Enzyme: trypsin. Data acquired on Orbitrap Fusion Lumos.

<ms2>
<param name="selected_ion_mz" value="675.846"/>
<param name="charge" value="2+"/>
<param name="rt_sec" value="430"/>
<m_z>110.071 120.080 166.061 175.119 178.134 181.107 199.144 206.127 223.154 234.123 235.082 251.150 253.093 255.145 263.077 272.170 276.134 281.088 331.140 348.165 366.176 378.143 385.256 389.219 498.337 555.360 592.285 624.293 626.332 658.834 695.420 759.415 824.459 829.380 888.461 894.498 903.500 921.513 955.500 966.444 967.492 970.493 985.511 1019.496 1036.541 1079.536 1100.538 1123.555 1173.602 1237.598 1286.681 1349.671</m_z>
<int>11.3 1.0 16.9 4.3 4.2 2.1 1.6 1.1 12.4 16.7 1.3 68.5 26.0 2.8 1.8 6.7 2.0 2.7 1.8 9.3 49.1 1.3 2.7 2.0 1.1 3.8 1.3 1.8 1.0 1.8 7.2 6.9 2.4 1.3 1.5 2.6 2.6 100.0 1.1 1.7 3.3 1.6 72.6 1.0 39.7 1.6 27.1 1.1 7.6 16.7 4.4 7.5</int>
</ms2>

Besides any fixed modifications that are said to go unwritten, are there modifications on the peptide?
Affirmative: oxidation on M7.

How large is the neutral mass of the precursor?
1349.677 Da, which is the difference m/z − 1.00728 multiplied by 2.

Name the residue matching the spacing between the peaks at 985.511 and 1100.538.
The difference is 115.027, which corresponds to aspartate (D), residue mass 115.027.

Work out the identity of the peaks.
y_9-64 = 921.513; y_9 = 985.511; b_2 = 251.150; b_3 = 366.176; y_10-64 = 1036.541; y_10 = 1100.538; int. HD = 253.093; y_11 = 1237.598; a_2 = 223.154; Imm-H = 110.071; b_3-18 = 348.165; y_11-64 = 1173.602; y_7-64 = 695.420; y_7 = 759.415; y_2 = 272.170; y_1 = 175.119; y_5 = 555.360; y_9-18 = 967.492; y_2-17 = 255.145; y_3 = 385.256; y_8-64 = 824.459; b_9 = 966.444; y_8 = 888.461; y_4 = 498.337

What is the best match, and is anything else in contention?
LHDPEGM(ox)GIIPR - almost certain

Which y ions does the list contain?
y1, y2, y3, y4, y5, y7, y8, y9, y10 and y11.